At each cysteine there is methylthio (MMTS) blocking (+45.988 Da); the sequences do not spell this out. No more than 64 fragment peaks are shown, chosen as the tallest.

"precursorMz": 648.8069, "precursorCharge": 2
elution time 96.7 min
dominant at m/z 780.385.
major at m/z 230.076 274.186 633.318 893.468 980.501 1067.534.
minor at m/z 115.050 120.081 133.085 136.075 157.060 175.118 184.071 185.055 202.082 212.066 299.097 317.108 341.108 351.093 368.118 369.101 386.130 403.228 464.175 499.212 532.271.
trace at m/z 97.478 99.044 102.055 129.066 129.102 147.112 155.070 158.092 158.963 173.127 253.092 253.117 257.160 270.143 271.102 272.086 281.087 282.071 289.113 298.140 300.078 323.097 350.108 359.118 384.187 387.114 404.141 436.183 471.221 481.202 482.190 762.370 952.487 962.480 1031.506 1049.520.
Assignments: 175.118: y1 +R | 274.186: y2 +V | 403.228: y3 +E | 532.271: y4 +E | 633.318: y5 +T | 780.385: y6 +F | 893.468: y7 +L | 980.501: y8 +S | 1067.534: y9 +S | 230.076: b2 +NN[Deamidated] | 317.108: b3 +S | 404.141: b4 +S | 158.092: y1-NH3 | 257.160: y2-NH3 | 762.370: y6-H2O | 1049.520: y9-H2O | 212.066: b2-H2O | 299.097: b3-H2O | 300.078: b3-NH3 | 386.130: b4-H2O | 387.114: b4-NH3 | 499.212: b5-H2O | 202.082: a2 | 289.113: a3 | 102.055: immonium E | 120.081: immonium F
Call: NN[Deamidated]SSLFTEEVR - favoured / N[Deamidated]NSSLFTEEVR - outside chance
Localization is not certain.
Protein's organism: Saccharomyces cerevisiae

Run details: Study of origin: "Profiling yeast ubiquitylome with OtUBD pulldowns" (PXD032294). Taxon: Saccharomyces cerevisiae. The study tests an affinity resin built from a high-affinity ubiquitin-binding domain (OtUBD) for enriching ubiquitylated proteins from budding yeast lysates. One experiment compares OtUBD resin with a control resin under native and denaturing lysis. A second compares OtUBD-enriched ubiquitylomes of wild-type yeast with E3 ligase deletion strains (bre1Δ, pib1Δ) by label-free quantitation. Recorded for this sample: material: whole cell lysate, affinity pulldown eluate; medium: YPD; time: mid-exponential phase. Proteolysis was carried out with trypsin. The mass spectrometer used for acquisition was Q Exactive.